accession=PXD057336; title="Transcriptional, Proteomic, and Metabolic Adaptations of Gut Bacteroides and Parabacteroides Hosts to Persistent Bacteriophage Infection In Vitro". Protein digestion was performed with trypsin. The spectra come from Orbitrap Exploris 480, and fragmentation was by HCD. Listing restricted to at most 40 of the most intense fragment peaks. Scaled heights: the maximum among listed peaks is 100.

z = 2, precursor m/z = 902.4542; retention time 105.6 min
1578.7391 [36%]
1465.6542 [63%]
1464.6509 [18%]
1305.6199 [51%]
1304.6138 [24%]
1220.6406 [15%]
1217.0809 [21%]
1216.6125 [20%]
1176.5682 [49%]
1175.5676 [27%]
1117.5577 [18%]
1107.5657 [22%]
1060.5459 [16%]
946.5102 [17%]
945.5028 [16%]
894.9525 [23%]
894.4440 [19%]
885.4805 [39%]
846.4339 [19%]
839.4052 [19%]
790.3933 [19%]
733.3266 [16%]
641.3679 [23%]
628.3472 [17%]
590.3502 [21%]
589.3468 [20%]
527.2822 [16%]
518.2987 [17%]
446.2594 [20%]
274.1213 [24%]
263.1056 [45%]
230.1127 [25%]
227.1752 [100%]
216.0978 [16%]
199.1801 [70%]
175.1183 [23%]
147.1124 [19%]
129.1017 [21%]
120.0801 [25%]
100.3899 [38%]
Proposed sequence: ILLC[+57.0215]EDDENLGMLLR - confident
Mods: carbamidomethylation on C4 | Monoisotopic mass: 1802.8907 Da | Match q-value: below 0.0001 | Order not fixed by the main ion series: D7-L10, G11-L14
Peak identities: 175.1183 y1, 199.1801 a2, 227.1752 b2, 589.3468 y5, 1060.5459 y9, 1175.5676 y10, 1304.6138 y11, 1464.6509 y12